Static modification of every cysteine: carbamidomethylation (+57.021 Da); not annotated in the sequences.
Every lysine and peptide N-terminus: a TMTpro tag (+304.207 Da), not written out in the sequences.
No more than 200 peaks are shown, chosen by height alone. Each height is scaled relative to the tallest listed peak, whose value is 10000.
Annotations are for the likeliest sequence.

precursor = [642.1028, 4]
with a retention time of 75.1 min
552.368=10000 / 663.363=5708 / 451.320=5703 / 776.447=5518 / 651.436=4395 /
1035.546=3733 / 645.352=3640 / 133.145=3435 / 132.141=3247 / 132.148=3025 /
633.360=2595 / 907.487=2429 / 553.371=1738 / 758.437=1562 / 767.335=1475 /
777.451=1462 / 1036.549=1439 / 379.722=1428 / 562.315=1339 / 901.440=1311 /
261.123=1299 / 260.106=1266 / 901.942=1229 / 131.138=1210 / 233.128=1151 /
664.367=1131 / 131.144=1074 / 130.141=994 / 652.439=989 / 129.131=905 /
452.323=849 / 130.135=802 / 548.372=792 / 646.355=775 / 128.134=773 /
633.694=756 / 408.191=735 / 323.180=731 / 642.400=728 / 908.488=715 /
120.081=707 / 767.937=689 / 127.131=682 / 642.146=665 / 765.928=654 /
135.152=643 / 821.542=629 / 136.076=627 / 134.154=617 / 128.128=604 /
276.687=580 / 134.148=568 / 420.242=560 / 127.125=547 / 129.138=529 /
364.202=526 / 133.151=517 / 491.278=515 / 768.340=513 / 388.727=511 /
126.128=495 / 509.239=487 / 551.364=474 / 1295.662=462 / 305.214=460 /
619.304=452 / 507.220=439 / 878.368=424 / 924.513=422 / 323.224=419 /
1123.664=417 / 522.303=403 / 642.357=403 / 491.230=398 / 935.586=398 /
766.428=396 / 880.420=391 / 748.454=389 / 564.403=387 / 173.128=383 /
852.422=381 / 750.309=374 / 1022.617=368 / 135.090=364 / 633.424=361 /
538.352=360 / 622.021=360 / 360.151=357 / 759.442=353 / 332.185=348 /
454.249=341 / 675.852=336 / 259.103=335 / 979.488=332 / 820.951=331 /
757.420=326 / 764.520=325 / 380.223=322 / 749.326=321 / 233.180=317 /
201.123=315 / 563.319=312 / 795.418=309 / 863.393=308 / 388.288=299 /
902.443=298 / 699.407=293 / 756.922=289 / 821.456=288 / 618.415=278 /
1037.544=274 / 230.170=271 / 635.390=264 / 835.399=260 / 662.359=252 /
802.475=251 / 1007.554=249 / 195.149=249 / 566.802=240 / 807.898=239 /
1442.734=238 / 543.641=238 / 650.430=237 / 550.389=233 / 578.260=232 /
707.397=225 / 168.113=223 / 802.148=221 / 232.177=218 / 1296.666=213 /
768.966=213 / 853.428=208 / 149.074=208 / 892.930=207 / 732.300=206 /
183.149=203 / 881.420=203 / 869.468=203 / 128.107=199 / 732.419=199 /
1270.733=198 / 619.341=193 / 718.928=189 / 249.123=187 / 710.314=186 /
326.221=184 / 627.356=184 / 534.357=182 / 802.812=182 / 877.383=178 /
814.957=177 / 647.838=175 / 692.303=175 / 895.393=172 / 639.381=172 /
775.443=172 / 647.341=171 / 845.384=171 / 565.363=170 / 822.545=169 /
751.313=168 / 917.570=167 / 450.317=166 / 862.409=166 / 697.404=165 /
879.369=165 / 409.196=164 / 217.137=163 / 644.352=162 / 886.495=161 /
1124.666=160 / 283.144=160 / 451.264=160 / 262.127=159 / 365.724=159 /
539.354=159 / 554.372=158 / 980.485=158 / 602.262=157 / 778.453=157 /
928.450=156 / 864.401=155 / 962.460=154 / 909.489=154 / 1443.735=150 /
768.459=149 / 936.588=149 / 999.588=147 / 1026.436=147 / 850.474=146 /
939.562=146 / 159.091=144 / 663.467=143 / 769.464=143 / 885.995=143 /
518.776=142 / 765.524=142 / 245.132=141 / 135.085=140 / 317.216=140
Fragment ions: 451.320 y1, 552.368 y2, 276.687 y2 2+, 651.436 y3, 326.221 y3 2+, 764.520 y4, 821.542 y5, 935.586 y6, 1022.617 y7, 1123.664 y8, 1270.733 y9, 765.928 y11 2+, 420.242 b1, 491.278 b2, 562.315 b3, 663.363 b4, 776.447 b5, 907.487 b6, 1035.546 b7, 1295.662 b9, 1442.734 b10, 534.357 y2-H2O, 633.424 y3-H2O, 317.216 y3-H2O 2+, 917.570 y6-H2O, 627.356 y9-NH3 2+, 756.922 y11-H2O 2+, 757.420 y11-NH3 2+, 820.951 y12-H2O 2+, 645.352 b4-H2O, 758.437 b5-H2O, 748.454 a5, 1007.554 a7, 173.128 int(VT-CO), 201.123 int(VT), 217.137 int(IM-CO), 233.128 int(PY-CO), 245.132 int(IM), 249.123 int(FT), 259.103 int(SNG), 260.106 int(MQ), 261.123 int(PY), 360.151 int(TSNG), 408.191 int(PYF), 509.239 int(PYFT), 710.314 int(PYFTSN), 120.081 F immonium, 136.076 Y immonium, 305.214 cleaved tag, 126.128 tag reporter, 127.125 tag reporter, 127.131 tag reporter, 128.128 tag reporter, 128.134 tag reporter, 129.131 tag reporter, 129.138 tag reporter, 130.135 tag reporter, 130.141 tag reporter, 131.138 tag reporter, 131.144 tag reporter, 132.141 tag reporter, 132.148 tag reporter, 133.145 tag reporter, 133.151 tag reporter, 134.148 tag reporter, 134.154 tag reporter, 135.152 tag reporter, 262.127 int(PY) 13C, 409.196 int(PYF) 13C, 452.323 y1 13C, 553.371 y2 13C, 554.372 y2 13C2, 563.319 b3 13C, 646.355 b4-H2O 13C, 652.439 y3 13C, 664.367 b4 13C, 759.442 b5-H2O 13C, 765.524 y4 13C, 766.428 y11 2+ 13C, 777.451 b5 13C, 778.453 b5 13C2, 821.456 y12-H2O 2+ 13C, 822.545 y5 13C, 908.488 b6 13C, 909.489 b6 13C2, 936.588 y6 13C, 1036.549 b7 13C, 1037.544 b7 13C2, 1124.666 y8 13C, 1296.666 b9 13C, 1443.735 b10 13C
Candidates:
#1 DAATIMQPYFTSNGLVTK	99%
Monoisotopic mass: 2564.3806 Da
Mass error: +0.6 ppm
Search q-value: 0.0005
Protein: Cytoplasmic dynein 1 heavy chain 1 (Dync1h1, Q9JHU4)

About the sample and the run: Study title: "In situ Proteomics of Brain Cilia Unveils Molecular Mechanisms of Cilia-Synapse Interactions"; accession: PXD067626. Origin (species): Mus musculus. Experimental condition: extract: streptavidin-enriched biotinylated proteins; fraction: fraction 9. Protein cleavage by trypsin. These are HCD spectra.